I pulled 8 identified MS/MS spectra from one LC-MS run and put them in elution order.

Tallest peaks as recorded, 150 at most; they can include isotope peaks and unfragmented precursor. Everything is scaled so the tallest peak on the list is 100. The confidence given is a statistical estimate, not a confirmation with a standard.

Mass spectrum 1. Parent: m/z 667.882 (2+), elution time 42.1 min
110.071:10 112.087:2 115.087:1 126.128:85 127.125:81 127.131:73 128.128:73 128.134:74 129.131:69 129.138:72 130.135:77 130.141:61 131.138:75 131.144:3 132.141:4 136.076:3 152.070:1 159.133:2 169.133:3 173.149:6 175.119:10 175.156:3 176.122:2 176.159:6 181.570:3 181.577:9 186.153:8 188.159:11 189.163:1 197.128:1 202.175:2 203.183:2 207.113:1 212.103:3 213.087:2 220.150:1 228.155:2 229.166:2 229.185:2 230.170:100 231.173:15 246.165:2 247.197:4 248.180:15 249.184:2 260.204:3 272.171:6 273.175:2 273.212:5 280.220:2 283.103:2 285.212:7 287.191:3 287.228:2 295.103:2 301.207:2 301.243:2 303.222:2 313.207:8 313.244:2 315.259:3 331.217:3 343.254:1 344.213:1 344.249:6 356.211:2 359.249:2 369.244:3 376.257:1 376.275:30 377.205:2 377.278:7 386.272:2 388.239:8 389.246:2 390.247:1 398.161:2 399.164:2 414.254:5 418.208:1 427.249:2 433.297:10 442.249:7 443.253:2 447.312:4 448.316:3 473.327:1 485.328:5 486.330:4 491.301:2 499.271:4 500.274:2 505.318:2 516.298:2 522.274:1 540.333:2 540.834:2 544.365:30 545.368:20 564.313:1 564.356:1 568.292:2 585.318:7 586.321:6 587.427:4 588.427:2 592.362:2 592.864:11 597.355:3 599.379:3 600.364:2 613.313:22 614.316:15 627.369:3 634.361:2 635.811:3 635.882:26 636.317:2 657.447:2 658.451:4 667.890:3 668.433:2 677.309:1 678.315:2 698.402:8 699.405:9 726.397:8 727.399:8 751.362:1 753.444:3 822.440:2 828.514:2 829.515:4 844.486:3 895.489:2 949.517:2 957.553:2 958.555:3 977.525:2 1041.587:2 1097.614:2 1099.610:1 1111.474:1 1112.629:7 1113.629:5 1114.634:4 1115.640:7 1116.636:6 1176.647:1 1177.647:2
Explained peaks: y1+ +K(+229.16) (376.275); y2+ +A (447.312); y3+ +P (544.365); y4+ +L (657.447); y6+ +GN (828.514); y7+ +E (957.553); b1+ +(+229.16)-M(+15.99) (377.205); b4+ +EGN (677.309); y1-NH3+ (359.249); b2-CH4SO+ (442.249); b3-CH4SO+ (499.271); b4-CH4SO+ (613.313); b5-CH4SO+ (726.397); whole tag (230.170); reporter (126.128); reporter (127.125); reporter (127.131); reporter (128.128); reporter (128.134); reporter (129.131); reporter (129.138); reporter (130.135); reporter (130.141); reporter (131.138); reporter (131.144); reporter M+1 (132.141); whole tag M+1 (231.173); y1+ M+1 (377.278); b2-CH4SO+ M+1 (443.253); b3-CH4SO+ M+1 (500.274); y3+ M+1 (545.368); b4-CH4SO+ M+1 (614.316); y4+ M+1 (658.451); b4+ M+1 (678.315); b5-CH4SO+ M+1 (727.399); y6+ M+1 (829.515); y7+ M+1 (958.555)
Best hit: (+229.16)-M(+15.99)EGNLPAK(+229.16) picked at isotope +1 [0.85]

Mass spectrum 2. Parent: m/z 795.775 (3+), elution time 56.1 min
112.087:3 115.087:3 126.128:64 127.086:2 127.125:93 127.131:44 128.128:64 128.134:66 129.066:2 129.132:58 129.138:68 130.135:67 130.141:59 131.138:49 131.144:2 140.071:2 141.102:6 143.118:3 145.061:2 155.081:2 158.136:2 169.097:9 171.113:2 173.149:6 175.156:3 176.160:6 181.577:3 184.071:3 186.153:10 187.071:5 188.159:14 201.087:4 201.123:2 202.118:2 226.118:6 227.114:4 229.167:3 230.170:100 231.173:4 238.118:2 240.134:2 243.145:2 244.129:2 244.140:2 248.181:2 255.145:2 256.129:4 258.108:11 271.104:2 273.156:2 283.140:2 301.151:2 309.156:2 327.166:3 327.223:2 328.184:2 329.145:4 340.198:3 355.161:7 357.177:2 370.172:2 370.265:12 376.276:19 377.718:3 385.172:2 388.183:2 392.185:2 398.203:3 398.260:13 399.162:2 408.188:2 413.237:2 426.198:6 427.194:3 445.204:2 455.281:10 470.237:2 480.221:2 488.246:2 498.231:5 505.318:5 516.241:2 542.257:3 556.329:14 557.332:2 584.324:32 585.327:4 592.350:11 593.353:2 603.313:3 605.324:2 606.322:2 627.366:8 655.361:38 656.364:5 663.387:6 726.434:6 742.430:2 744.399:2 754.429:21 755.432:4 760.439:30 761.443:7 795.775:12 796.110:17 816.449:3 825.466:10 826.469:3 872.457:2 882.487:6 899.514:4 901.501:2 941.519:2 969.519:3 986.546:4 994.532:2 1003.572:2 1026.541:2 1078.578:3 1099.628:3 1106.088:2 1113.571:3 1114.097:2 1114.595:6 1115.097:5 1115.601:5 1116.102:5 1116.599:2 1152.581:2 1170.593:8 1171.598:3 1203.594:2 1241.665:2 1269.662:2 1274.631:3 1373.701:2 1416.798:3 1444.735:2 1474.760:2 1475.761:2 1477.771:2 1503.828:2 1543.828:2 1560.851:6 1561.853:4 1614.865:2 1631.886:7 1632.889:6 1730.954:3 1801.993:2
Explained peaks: y1+ +K(+229.16) (376.276); y2+ +E (505.318); y3+ +S (592.350); y4+ +A (663.387); y5+ +P (760.439); y7+ +SR (1003.572); y12+ (1416.798); y13+ +S (1503.828); y14+ +G (1560.851); y15+ +A (1631.886); y15++ (816.449); y16+ +V (1730.954); y17+ +A (1801.993); y17++ (901.501); y19++ +GE (994.532); b1+ +(+229.16)-P (327.223); b2+ +A (398.260); b3+ +G (455.281); b4+ +E (584.324); b5+ +A (655.361); b6+ +V (754.429); b7+ +A (825.466); b8+ +G (882.487); b9+ +S (969.519); b10+ +G (1026.541); b11+ +S (1113.571); b12+ +G (1170.593); b13+ +V (1269.662); y5-H2O+ (742.430); y6-NH3+ (899.514); y7-NH3+ (986.546); y8-NH3+ (1099.628); y14-NH3+ (1543.828); y15-NH3+ (1614.865); b12-H2O+ (1152.581); a2+ (370.265); a4+ (556.329); a5+ (627.366); a6+ (726.434); a9+ (941.519); a13+ (1241.665); precursor+++ (795.775); int. AG (129.066); int. PA-CO (141.102); int. AV-CO (143.118); int. GS (145.061); int. PA (169.097); int. AV (171.113); int. GE (187.071); int. EA (201.087); int. LS (201.123); int. SGV-H2O (226.118); int. PAS-H2O (238.118); int. SGV (244.129); int. SR (244.140); int. PAS (256.129); int. AGE (258.108); int. GSGV (301.151); int. AGEA (329.145); int. GEAV (357.177); int. PASE (385.172); immonium R-NH3 (112.087); whole tag (230.170); reporter (126.128); reporter (127.125); reporter (127.131); reporter (128.128); reporter (128.134); reporter (129.132); reporter (129.138); reporter (130.135); reporter (130.141); reporter (131.138); reporter (131.144); whole tag M+1 (231.173); a4+ M+1 (557.332); b4+ M+1 (585.327); y3+ M+1 (593.353); b5+ M+1 (656.364); b6+ M+1 (755.432); y5+ M+1 (761.443); precursor+++ M+1 (796.110); b7+ M+1 (826.469); b12+ M+1 (1171.598); y14+ M+1 (1561.853); y15+ M+1 (1632.889)
Best hit: (+229.16)-PAGEAVAGSGSGVLSRPASEK(+229.16) [0.99]

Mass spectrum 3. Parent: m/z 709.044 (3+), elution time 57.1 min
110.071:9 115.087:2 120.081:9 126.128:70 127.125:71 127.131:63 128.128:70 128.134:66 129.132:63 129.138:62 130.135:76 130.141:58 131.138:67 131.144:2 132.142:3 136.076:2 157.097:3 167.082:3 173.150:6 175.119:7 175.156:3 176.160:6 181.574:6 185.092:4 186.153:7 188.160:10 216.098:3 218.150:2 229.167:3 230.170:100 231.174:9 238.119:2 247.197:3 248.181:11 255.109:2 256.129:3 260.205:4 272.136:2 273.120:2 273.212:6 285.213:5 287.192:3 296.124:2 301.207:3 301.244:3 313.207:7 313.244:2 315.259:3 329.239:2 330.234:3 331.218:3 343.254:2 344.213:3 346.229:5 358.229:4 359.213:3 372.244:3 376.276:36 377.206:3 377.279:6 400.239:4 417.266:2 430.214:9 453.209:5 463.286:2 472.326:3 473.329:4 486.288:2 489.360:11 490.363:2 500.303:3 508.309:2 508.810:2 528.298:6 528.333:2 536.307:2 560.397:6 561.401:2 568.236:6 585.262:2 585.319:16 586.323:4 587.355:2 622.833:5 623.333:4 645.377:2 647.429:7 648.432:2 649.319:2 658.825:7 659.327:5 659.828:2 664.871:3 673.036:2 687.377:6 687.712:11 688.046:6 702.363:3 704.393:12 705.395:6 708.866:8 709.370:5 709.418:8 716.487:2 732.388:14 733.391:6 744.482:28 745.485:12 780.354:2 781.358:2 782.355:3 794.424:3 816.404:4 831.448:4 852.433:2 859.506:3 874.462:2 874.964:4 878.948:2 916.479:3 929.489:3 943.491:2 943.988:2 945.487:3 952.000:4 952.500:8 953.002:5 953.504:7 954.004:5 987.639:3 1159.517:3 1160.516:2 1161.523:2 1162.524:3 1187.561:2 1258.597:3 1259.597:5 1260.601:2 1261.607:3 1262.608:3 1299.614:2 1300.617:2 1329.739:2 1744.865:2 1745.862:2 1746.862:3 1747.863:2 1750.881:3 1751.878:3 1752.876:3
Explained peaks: y1+ +K(+229.16) (376.276); y2+ +L (489.360); y3+ +A (560.397); y4+ +S (647.429); y5+ +P (744.482); y6+ +D (859.506); y7++ +R (508.309); y10++ +PSE (664.871); y14++ (874.462); b1+ +(+229.16)-M(+15.99) (377.206); b4+ +SQG (649.319); b2-CH4SO+ (400.239); b3-CH4SO+ (528.298); b4-CH4SO+ (585.319); b5-CH4SO+ (732.388); b7-CH4SO+ (916.479); precursor-CH4SO+++ (687.377); immonium F (120.081); whole tag (230.170); reporter (126.128); reporter (127.125); reporter (127.131); reporter (128.128); reporter (128.134); reporter (129.132); reporter (129.138); reporter (130.135); reporter (130.141); reporter (131.138); reporter (131.144); reporter M+1 (132.142); whole tag M+1 (231.174); y1+ M+1 (377.279); y2+ M+1 (490.363); y7++ M+1 (508.810); y3+ M+1 (561.401); b4-CH4SO+ M+1 (586.323); y4+ M+1 (648.432); precursor-CH4SO+++ M+1 (687.712); precursor-CH4SO+++ M+2 (688.046); b5-CH4SO+ M+1 (733.391); y5+ M+1 (745.485); y14++ M+1 (874.964)
Best hit: (+229.16)-M(+15.99)SQGFPSERDPSALK(+229.16) picked at isotope +1 [0.99]

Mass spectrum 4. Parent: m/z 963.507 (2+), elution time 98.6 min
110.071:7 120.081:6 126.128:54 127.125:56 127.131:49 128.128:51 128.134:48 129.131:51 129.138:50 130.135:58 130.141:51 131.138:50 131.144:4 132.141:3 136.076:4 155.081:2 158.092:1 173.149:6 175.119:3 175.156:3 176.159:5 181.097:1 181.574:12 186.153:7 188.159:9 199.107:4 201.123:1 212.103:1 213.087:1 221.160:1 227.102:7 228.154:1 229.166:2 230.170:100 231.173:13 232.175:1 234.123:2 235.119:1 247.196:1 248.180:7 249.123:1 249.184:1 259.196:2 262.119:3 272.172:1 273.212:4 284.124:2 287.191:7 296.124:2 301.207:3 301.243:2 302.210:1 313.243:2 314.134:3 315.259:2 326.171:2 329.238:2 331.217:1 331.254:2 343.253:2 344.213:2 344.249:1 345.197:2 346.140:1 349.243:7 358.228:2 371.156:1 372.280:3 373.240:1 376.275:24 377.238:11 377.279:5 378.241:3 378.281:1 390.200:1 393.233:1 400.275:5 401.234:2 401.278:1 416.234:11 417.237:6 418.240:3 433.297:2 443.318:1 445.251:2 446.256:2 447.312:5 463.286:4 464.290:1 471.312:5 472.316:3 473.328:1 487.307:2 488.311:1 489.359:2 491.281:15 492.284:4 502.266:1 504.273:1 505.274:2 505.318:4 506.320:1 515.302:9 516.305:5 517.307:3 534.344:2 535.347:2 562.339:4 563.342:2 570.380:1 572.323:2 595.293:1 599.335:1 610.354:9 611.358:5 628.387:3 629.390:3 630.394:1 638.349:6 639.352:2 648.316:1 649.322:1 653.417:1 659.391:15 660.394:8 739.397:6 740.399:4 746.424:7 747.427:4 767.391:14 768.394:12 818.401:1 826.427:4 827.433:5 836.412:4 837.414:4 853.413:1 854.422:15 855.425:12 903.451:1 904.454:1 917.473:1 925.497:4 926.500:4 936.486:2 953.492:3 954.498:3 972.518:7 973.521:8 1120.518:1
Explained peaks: y1+ +K(+229.16) (376.275); y2+ +E (505.318); y3+ +G (562.339); y4+ +P (659.391); y5+ +S (746.424); y7+ +PE (972.518); b1+ +(+229.16)-F (377.238); b2+ +N (491.281); b3+ +F (638.349); b4+ +E (767.391); b5+ +S (854.422); b6+ +V (953.492); y2-H2O+ (487.307); b5-H2O+ (836.412); a1+ (349.243); a2+ (463.286); a3+ (610.354); a4+ (739.397); a5+ (826.427); a6+ (925.497); precursor-NH3++ (954.498); int. PGE (284.124); int. PES-H2O (296.124); int. PES (314.134); int. VPE (326.171); int. ESPG (371.156); immonium F (120.081); whole tag (230.170); reporter (126.128); reporter (127.125); reporter (127.131); reporter (128.128); reporter (128.134); reporter (129.131); reporter (129.138); reporter (130.135); reporter (130.141); reporter (131.138); reporter (131.144); reporter M+1 (132.141); whole tag M+1 (231.173); whole tag M+2 (232.175); y1+ M+1 (377.279); b1+ M+1 (378.241); y1+ M+2 (378.281); a2+ M+1 (464.290); b2+ M+1 (492.284); y2+ M+1 (506.320); y3+ M+1 (563.342); a3+ M+1 (611.358); b3+ M+1 (639.352); y4+ M+1 (660.394); a4+ M+1 (740.399); y5+ M+1 (747.427); b4+ M+1 (768.394); a5+ M+1 (827.433); b5-H2O+ M+1 (837.414); b5+ M+1 (855.425); a6+ M+1 (926.500); y7+ M+1 (973.521)
Best hit: (+229.16)-FNFESVPESPGEK(+229.16) picked at isotope +1 [0.99]

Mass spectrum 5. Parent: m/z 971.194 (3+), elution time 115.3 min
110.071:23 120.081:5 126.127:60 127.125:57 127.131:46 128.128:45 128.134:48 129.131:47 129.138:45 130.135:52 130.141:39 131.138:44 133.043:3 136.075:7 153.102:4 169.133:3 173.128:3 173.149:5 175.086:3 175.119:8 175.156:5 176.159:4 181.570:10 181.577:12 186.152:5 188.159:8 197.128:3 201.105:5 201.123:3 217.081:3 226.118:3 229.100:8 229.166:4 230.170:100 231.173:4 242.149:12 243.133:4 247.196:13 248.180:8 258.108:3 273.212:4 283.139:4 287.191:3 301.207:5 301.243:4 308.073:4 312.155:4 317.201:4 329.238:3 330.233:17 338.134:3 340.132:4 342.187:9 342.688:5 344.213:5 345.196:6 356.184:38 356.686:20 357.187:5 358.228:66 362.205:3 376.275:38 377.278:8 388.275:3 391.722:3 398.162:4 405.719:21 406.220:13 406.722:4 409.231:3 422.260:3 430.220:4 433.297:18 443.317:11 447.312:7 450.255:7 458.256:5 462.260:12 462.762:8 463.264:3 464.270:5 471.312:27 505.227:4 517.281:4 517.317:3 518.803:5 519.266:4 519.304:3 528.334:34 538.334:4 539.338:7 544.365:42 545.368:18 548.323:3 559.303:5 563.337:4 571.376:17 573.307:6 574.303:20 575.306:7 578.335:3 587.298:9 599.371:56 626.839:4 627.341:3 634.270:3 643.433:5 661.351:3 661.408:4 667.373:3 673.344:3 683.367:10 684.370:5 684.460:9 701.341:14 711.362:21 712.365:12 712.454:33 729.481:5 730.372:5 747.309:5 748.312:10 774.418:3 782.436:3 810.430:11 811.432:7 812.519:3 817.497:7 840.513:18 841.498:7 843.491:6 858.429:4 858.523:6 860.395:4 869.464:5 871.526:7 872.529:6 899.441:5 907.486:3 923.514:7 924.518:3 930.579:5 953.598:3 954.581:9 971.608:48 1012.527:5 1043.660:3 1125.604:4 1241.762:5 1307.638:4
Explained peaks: y1+ +K(+229.16) (376.275); y2+ +A (447.312); y3+ +P (544.365); y4+ +V (643.433); y6+ +PM (871.526); b1+ +(+229.16)-D (345.196); b3+ +AT (517.281); b4+ +G (574.303); b5+ +H (711.362); b5++ (356.184); b6+ +V (810.430); b6++ (405.719); b7+ +L (923.514); b7++ (462.260); b8++ +L (518.803); b10++ +TD (626.839); b11-H2O++ (661.351); a1+ (317.201); a5+ (683.367); a6+ (782.436); immonium H (110.071); whole tag (230.170); reporter (126.127); reporter (127.125); reporter (127.131); reporter (128.128); reporter (128.134); reporter (129.131); reporter (129.138); reporter (130.135); reporter (130.141); reporter (131.138); whole tag M+1 (231.173); b5++ M+1 (356.686); b5++ M+2 (357.187); y1+ M+1 (377.278); b6++ M+1 (406.220); b6++ M+2 (406.722); b7++ M+1 (462.762); b7++ M+2 (463.264); b8++ M+1 (519.304); y3+ M+1 (545.368); b4+ M+1 (575.306); b10++ M+1 (627.341); a5+ M+1 (684.370); b5+ M+1 (712.365); b6+ M+1 (811.432); y6+ M+1 (872.529); b7+ M+1 (924.518)
Best hit: (+229.16)-DATGHVLLTDSELSLQEPMVPAK(+229.16) picked at isotope +2 [0.98]

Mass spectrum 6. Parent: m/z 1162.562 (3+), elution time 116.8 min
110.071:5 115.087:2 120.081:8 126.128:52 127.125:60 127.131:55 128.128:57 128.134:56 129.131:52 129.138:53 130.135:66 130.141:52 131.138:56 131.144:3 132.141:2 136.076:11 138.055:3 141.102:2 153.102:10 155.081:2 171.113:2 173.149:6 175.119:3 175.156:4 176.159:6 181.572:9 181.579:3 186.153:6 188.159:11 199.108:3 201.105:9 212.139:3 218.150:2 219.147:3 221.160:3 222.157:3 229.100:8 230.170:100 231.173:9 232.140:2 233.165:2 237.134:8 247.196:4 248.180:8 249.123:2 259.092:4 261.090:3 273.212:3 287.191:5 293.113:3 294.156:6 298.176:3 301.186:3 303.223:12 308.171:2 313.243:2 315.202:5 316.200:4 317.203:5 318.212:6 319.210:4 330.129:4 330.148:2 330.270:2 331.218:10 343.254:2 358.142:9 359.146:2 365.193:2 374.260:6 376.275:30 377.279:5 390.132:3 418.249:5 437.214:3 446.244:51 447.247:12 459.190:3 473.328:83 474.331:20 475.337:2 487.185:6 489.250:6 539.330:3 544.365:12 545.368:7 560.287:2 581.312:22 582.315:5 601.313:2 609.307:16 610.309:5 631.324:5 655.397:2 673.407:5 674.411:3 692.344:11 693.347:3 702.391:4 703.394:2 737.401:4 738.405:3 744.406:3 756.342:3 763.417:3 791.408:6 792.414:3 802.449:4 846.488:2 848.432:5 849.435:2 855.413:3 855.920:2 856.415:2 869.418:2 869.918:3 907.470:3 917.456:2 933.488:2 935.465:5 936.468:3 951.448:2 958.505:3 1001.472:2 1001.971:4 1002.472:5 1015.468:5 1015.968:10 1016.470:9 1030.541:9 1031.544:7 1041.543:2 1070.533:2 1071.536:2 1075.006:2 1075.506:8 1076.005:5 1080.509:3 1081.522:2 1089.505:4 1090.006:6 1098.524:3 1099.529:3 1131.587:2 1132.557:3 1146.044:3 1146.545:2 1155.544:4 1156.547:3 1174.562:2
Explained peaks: y1+ +K(+229.16) (376.275); y2+ +P (473.328); y3+ +A (544.365); y4+ +E (673.407); y5+ +E (802.449); y6+ +M (933.488); y7+ +P (1030.541); y8+ +T (1131.587); b1+ +(+229.16)-T (331.218); b2+ +D (446.244); b3+ +Y (609.307); b4+ +M(+15.99) (756.342); b5+ +V (855.413); y4-H2O+ (655.397); b4-CH4SO+ (692.344); b5-CH4SO+ (791.408); b6-CH4SO+ (848.432); b7-CH4SO+ (935.465); b8-CH4SO+ (1098.524); b9-CH4SO+ (1155.544); a1+ (303.223); a2+ (418.249); a3+ (581.312); int. AEE (330.129); int. TPM (330.148); int. PME (358.142); int. MEE (390.132); int. TPME (459.190); int. PMEE (487.185); immonium F (120.081); immonium Y (136.076); whole tag (230.170); reporter (126.128); reporter (127.125); reporter (127.131); reporter (128.128); reporter (128.134); reporter (129.131); reporter (129.138); reporter (130.135); reporter (130.141); reporter (131.138); reporter (131.144); reporter M+1 (132.141); whole tag M+1 (231.173); int. PME M+1 (359.146); y1+ M+1 (377.279); b2+ M+1 (447.247); y2+ M+1 (474.331); y2+ M+2 (475.337); y3+ M+1 (545.368); a3+ M+1 (582.315); b3+ M+1 (610.309); y4+ M+1 (674.411); b4-CH4SO+ M+1 (693.347); b5-CH4SO+ M+1 (792.414); b6-CH4SO+ M+1 (849.435); b5+ M+1 (856.415); b7-CH4SO+ M+1 (936.468); y7+ M+1 (1031.544); b8-CH4SO+ M+1 (1099.529); b9-CH4SO+ M+1 (1156.547)
Best hit: (+229.16)-TDYM(+15.99)VGSYGPRAEEYEFLTPMEEAPK(+229.16) picked at isotope +1 [0.90]

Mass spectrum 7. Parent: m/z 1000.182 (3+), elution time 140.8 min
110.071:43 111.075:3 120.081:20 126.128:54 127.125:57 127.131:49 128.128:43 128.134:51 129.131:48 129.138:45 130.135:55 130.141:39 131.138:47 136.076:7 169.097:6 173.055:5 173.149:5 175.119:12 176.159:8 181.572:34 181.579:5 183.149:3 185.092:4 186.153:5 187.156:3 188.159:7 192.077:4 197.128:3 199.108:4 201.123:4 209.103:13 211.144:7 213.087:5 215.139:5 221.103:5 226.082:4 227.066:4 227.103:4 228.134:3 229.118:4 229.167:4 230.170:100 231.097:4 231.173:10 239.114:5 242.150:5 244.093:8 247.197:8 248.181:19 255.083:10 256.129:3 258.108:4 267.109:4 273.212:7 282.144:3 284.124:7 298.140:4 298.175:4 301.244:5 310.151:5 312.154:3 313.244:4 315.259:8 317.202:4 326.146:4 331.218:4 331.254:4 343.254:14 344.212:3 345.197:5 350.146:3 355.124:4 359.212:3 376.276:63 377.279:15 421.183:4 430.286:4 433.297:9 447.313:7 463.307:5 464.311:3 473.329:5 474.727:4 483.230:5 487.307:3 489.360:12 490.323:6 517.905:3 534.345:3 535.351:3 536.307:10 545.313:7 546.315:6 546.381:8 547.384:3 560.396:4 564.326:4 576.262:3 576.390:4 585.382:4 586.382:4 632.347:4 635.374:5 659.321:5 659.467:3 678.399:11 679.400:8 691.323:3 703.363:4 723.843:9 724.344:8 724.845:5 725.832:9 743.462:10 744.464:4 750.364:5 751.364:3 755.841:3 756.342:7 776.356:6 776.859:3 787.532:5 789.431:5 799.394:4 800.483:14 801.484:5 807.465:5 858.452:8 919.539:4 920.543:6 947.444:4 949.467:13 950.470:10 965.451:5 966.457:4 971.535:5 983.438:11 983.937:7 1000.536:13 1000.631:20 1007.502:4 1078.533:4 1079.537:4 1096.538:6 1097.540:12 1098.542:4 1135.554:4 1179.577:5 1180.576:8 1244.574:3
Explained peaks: y1+ +K(+229.16) (376.276); y2+ +G (433.297); y3+ +T (534.345); y5+ +GS (678.399); y7+ +LQ (919.539); b1+ +(+229.16)-L (343.254); b2+ +S (430.286); b3+ +D (545.313); b4+ +S (632.347); b7+ +STE (949.467); b8+ +F (1096.538); y6-NH3+ (789.431); b8-H2O+ (1078.533); b19-H2O++ (1179.577); a1+ (315.259); immonium H (110.071); immonium F (120.081); whole tag (230.170); reporter (126.128); reporter (127.125); reporter (127.131); reporter (128.128); reporter (128.134); reporter (129.131); reporter (129.138); reporter (130.135); reporter (130.141); reporter (131.138); immonium H M+1 (111.075); whole tag M+1 (231.173); y1+ M+1 (377.279); y3+ M+1 (535.351); b3+ M+1 (546.315); y5+ M+1 (679.400); y7+ M+1 (920.543); b7+ M+1 (950.470); b8-H2O+ M+1 (1079.537); b8+ M+1 (1097.540); b8+ M+2 (1098.542)
Best hit: (+229.16)-LSDSSTEFM(+15.99)HEIIDQVLQGSTGK(+229.16) picked at isotope +2 [0.85]

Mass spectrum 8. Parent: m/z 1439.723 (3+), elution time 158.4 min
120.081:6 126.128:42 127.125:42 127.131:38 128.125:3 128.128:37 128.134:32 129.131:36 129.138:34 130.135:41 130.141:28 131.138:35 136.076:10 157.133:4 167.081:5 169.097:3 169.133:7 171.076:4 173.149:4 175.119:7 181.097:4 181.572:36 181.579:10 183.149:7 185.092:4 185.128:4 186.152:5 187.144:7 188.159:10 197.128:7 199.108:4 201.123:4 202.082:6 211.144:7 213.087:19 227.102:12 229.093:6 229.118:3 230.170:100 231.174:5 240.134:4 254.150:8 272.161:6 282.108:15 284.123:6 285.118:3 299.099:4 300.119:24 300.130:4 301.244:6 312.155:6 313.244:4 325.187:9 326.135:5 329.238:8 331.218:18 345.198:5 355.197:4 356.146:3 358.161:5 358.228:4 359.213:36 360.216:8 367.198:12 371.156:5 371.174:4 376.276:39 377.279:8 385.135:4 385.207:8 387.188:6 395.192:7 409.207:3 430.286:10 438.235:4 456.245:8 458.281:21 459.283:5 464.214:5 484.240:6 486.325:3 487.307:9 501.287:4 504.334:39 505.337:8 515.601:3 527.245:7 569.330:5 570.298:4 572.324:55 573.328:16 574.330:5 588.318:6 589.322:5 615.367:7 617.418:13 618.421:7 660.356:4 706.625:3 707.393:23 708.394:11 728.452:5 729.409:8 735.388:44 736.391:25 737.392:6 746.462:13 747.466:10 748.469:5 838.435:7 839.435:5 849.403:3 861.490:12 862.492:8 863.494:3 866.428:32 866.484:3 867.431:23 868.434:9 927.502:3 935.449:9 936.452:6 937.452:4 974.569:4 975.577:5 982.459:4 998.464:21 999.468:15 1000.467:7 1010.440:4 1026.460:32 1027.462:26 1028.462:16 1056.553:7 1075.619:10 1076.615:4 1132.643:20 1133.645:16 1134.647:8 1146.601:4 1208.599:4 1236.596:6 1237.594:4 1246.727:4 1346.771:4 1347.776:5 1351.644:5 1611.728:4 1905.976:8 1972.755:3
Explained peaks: y1+ +K(+229.16) (376.276); y2+ +Q (504.334); y3+ +I (617.418); y4+ +E (746.462); y5+ +D (861.490); y6+ +I (974.569); y7+ +T (1075.619); y8+ +G (1132.643); y10+ +TI (1346.771); b1+ +(+229.16)-E (359.213); b2+ +V (458.281); b3+ +N (572.324); b4+ +Y (735.388); b5+ +M (866.428); b6+ +C(+57.02) (1026.460); b8+ +PL (1236.596); y2-H2O+ (486.325); y2-NH3+ (487.307); y4-H2O+ (728.452); b5-NH3+ (849.403); a1+ (331.218); a2+ (430.286); a4+ (707.393); a5+ (838.435); a6+ (998.464); a8+ (1208.599); int. SLA-H2O (254.150); int. SLA (272.161); int. PDS-H2O (282.108); int. PDS (300.119); int. ANN (300.130); int. PLN (325.187); int. IDE (358.161); int. C(+57.02)PL (371.174); int. DSLA (387.188); int. PDSLA (484.240); int. PLNSD (527.245); immonium Y (136.076); whole tag (230.170); reporter (126.128); reporter (127.125); reporter (127.131); reporter (128.125); reporter (128.128); reporter (128.134); reporter (129.131); reporter (129.138); reporter (130.135); reporter (130.141); reporter (131.138); whole tag M+1 (231.174); b1+ M+1 (360.216); y1+ M+1 (377.279); b2+ M+1 (459.283); y2+ M+1 (505.337); b3+ M+1 (573.328); b3+ M+2 (574.330); y3+ M+1 (618.421); a4+ M+1 (708.394); b4+ M+1 (736.391); b4+ M+2 (737.392); y4+ M+1 (747.466); y4+ M+2 (748.469); a5+ M+1 (839.435); y5+ M+1 (862.492); y5+ M+2 (863.494); b5+ M+1 (867.431); b5+ M+2 (868.434); y6+ M+1 (975.577); a6+ M+1 (999.468); a6+ M+2 (1000.467); b6+ M+1 (1027.462); b6+ M+2 (1028.462); y7+ M+1 (1076.615); y8+ M+1 (1133.645); y8+ M+2 (1134.647); b8+ M+1 (1237.594); y10+ M+1 (1347.776)
Best hit: (+229.16)-EVNYMC(+57.02)PLNSDGYPDSLALANNSTLTIGTIDEIQK(+229.16) picked at isotope +2 [0.85]

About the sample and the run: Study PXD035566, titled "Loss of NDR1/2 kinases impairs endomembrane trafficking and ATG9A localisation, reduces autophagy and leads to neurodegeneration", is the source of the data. Sampled organism(s): Mus musculus. Hippocampus lysis, trypsin digestion, TMT 10-plex labelling, pooling, C18 cleanup, sequential TiO2/Fe-NTA phosphoenrichment (flow-through for total proteome), high-pH reversed-phase fractionation; DDA on Orbitrap Eclipse with HCD MS2 or SPS MS3. The sample: strain: C57BL/6J background; material: hippocampus; time: postnatal day 20; extract: total proteome (phospho-enrichment flow-through), high-pH reversed-phase fraction; tmt mix: 5 control and 5 Ndr1/2 double knockout hippocampi; fraction: high-pH fraction 4. Proteins were subjected to digestion with trypsin. Spectra were recorded on Orbitrap Eclipse using HCD fragmentation.